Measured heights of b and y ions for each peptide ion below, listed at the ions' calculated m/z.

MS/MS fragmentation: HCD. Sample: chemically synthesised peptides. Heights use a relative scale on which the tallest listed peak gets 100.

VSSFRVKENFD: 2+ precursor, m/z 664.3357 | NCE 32
187.108/70 b2
281.113/90 y2
524.283/60 b9++
571.285/30 y9++
577.309/50 b5
597.817/80 b10++
614.801/100 y10++
652.294/50 y5
804.473/80 b7
907.463/20 y7
933.515/70 b8
1047.558/50 b9
1141.564/50 y9
1228.596/40 y10

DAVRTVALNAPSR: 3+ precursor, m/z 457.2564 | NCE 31
175.119/14 y1
180.106/13 y3++
187.071/8 b2
215.624/3 y4++
262.151/10 y2
272.148/2 b5++
272.646/1 y5++
286.140/1 b3
321.682/4 b6++
357.201/5 b7++
359.204/83 y3
430.241/42 y4
442.241/5 b4
506.283/4 b10++
542.815/4 y10++
543.289/15 b5
544.284/90 y5
592.349/16 y11++
627.867/1 y12++
642.357/28 b6
657.368/14 y6
713.394/100 b7
728.405/9 y7
826.478/31 b8
827.473/12 y8
940.521/13 b9
1011.558/1 b10

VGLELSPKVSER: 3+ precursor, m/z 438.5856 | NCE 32
157.097/17 b2
175.119/25 y1
270.181/3 b3
309.682/4 y5++
358.208/36 y6++
391.194/18 y3
401.725/30 y7++
458.267/24 y8++
490.262/23 y4
522.788/31 y9++
570.319/3 b11++
579.330/23 y10++
599.340/10 b6
607.841/84 y11++
618.357/12 y5
715.410/100 y6
802.442/63 y7
915.526/27 y8
1044.568/13 y9

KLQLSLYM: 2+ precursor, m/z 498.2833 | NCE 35
150.058/100 y1
242.186/4 b2
285.684/1 b5++
313.122/44 y2
370.245/6 b3
483.329/7 b4
570.361/16 b5
683.445/50 b6
846.508/16 b7

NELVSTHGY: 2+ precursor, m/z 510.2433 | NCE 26
182.081/2 y1
239.103/2 y2
244.093/84 b2
332.158/2 y6++
357.177/55 b3
376.162/16 y3
388.701/2 y7++
456.245/7 b4
477.209/8 y4
564.241/79 y5
663.310/100 y6
776.394/99 y7

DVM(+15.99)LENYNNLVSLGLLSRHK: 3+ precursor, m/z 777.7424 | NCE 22
147.113/3 y1
215.103/14 b2
362.138/57 b3
475.222/16 b4
604.265/11 b5
668.907/3 y12++
725.928/19 y13++
807.460/24 y14++
864.481/76 y15++
881.371/3 b7
929.003/100 y16++
985.545/84 y17++
1059.062/30 y18++

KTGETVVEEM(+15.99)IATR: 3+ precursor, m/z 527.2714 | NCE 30
175.119/16 y1
230.150/2 b2
230.648/3 y4++
276.167/24 y2
304.165/11 y5++
308.669/3 b6++
347.204/90 y3
358.203/2 b7++
368.687/6 y6++
416.214/7 b4
422.724/4 b8++
433.208/1 y7++
460.288/74 y4
482.742/7 y8++
487.245/4 b9++
517.262/28 b5
560.763/5 b10++
607.323/40 y5
616.330/100 b6
703.348/2 b13++
715.398/48 b7
736.366/39 y6
844.441/24 b8
865.408/40 y7
964.477/11 y8
973.484/13 b9
1120.519/9 b10

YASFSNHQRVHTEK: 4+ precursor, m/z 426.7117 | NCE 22
147.113/2 y1
235.108/14 b2
345.521/1 y8+++
412.546/3 y10+++
449.249/3 y7++
461.569/11 y11+++
490.580/100 y12+++
514.262/59 y4
517.778/2 y8++
574.800/2 y9++
618.316/18 y10++
691.850/7 y11++
735.366/3 y12++

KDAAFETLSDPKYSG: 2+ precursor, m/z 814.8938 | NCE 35
163.071/4 y2
244.129/27 b2
315.166/19 b3
326.135/13 y3
386.203/18 b4
454.230/19 y4
533.272/24 b5
551.282/100 y5
588.283/2 b11++
662.314/20 b6
666.309/2 y6
733.862/8 b13++
753.341/3 y7
763.362/16 b7
777.378/2 b14++
866.425/1 y8
876.446/15 b8
963.478/7 b9
967.473/4 y9
1078.505/51 b10
1096.516/3 y10
1175.558/1 b11
1243.584/3 y11
1303.653/2 b12

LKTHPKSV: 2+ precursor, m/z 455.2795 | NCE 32
118.086/9 y1
205.118/29 y2
242.186/25 b2
333.213/13 y3
334.690/7 y6++
343.234/4 b3
353.224/9 b6++
396.740/6 b7++
398.737/23 y7++
430.266/100 y4
480.293/25 b4
567.325/10 y5
668.373/51 y6
705.441/11 b6
792.473/3 b7
796.468/22 y7

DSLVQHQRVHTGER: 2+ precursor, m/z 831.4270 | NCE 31
175.119/22 y1
203.066/1 b2
316.150/8 b3
361.183/3 y3
415.219/3 b4
462.231/5 y4
560.292/4 y9++
599.290/6 y5
600.815/2 b10++
624.321/2 y10++
651.339/1 b11++
673.855/1 y11++
680.336/4 b6
698.358/5 y6
730.397/3 y12++
744.371/6 b13++
773.914/100 y13++
808.395/4 b7
964.496/3 b8
1063.564/2 b9
1200.623/3 b10
1459.788/1 y12
1487.735/11 b13

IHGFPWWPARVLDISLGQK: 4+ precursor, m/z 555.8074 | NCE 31
147.113/5 y1
251.150/7 b2
275.171/2 y2
308.172/5 b3
332.193/6 y3
369.690/2 b6++
432.926/8 y12+++
445.277/4 y4
455.240/13 b4
462.729/1 b7++
532.309/7 y5
552.293/5 b5
600.359/4 y11++
645.393/6 y6
648.885/100 y12++
738.372/23 b6
741.925/10 y13++
760.420/2 y7
834.965/1 y14++
924.452/3 b7

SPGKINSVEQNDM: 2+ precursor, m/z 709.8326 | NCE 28
150.058/15 y1
185.092/23 b2
265.085/38 y2
370.208/23 b4
379.128/46 y3
456.743/8 b9++
483.293/31 b5
507.187/31 y4
520.772/23 b10++
577.794/23 b11++
597.336/31 b6
635.307/100 b12++
666.317/15 y12++
684.367/15 b7
783.436/77 b8
912.479/46 b9
1040.537/31 b10
1154.580/8 b11
1234.573/8 y11

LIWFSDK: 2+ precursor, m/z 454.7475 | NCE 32
147.113/11 y1
227.175/14 b2
262.140/16 y2
341.663/1 y5++
349.172/58 y3
496.240/40 y4
682.320/100 y5
795.404/14 y6